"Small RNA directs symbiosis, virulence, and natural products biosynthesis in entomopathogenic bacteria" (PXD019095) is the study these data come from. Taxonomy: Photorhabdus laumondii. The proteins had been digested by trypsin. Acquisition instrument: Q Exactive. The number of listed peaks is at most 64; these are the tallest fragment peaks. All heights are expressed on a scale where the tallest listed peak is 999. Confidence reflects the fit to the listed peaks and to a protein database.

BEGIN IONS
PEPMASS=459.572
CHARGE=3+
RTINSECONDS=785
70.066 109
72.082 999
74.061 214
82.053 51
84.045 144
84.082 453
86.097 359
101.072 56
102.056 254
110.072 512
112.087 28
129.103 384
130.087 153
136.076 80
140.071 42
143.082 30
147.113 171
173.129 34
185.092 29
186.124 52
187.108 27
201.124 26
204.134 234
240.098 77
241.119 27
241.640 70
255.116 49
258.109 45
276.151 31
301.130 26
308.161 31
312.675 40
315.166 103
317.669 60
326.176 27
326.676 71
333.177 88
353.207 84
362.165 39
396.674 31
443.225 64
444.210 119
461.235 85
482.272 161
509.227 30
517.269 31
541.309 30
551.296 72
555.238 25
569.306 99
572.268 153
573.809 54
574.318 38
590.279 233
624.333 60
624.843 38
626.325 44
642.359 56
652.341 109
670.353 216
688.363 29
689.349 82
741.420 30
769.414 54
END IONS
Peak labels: 147.113: y1; 74.061: y1 2+; 204.134: y2; 333.177: y3; 461.235: y4; 590.279: y5; 689.349: y6; 517.269: y9 2+; 573.809: y10 2+; 624.333: y11 2+; 688.363: b6; 129.103: y1-H2O; 130.087: y1-NH3; 186.124: y2-H2O; 187.108: y2-NH3; 315.166: y3-H2O; 443.225: y4-H2O; 444.210: y4-NH3; 572.268: y5-H2O; 482.272: b4-H2O; 241.640: b4-H2O 2+; 569.306: b5-H2O; 670.353: b6-H2O; 769.414: b7-H2O; 102.056: a1; 173.129: internal TV-CO; 201.124: internal TV; 240.098: internal EQ-H2O; 258.109: internal EQ; 72.082: imm V; 84.045: imm E-H2O; 84.082: imm K-NH3; 86.097: imm L/I; 101.072: imm Q; 112.087: imm R-NH3; 574.318: y10 2+ isotope; 624.843: y11 2+ isotope
Match: ETIRSTVEQEGK
Confidence: very strong
Other contenders: none
Intensity explained: 76%
Bond coverage: 9 of 11
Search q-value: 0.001
Source protein: Elongation factor G (fusA, Q7N9B2)
Protein positions: 492-503
Order not fixed by the main ion series: R4-T6